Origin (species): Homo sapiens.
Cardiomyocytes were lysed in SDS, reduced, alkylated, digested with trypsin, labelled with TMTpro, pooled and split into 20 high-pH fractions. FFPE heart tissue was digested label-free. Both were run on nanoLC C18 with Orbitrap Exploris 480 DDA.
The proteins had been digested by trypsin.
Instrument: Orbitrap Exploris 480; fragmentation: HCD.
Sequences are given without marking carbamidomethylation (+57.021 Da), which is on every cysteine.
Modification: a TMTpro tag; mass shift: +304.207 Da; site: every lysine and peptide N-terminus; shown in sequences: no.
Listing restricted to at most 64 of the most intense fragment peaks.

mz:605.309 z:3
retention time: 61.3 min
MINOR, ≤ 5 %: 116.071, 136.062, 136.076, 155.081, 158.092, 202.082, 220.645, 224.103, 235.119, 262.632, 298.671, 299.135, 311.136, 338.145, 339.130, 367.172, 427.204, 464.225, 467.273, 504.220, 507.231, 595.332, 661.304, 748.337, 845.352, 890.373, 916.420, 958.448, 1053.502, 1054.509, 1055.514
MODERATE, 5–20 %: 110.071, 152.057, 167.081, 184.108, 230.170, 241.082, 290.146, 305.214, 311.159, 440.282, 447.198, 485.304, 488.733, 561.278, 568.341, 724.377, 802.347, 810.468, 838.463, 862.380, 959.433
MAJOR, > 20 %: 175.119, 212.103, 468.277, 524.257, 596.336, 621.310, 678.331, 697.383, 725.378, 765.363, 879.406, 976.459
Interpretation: YQELPNSGPPHDR
ID confidence: 0.99
Calculated monoisotopic mass: 1812.9080 Da; Explained intensity: 82%; Bond coverage: 12 of 12; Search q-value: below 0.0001; Source protein: Interferon-induced, double-stranded RNA-activated protein kinase (EIF2AK2, P19525); Position in protein: 27-39; Species: Homo sapiens; Observed mass: 1812.905 Da
Peak assignments:
y1 175.119
y2 290.146
y3 427.204
y4 524.257
y4++ 262.632
y5 621.310
y5++ 311.159
y6 678.331
y7 765.363
y8 879.406
y9 976.459
y9++ 488.733
b1 468.277
b2 596.336
b3 725.378
b4 838.463
y1-NH3 158.092
y4-NH3 507.231
y6-NH3 661.304
y7-NH3 748.337
y8-NH3 862.380
y9-H2O 958.448
y9-NH3 959.433
a1 440.282
a2 568.341
a3 697.383
a4 810.468
GP internal 155.081
PN-CO internal 184.108
NS internal 202.082
PN internal 212.103
PH internal 235.119
PNS internal 299.135
PPHD internal 447.198
immonium H 110.071
immonium Y 136.076
cleaved tag 305.214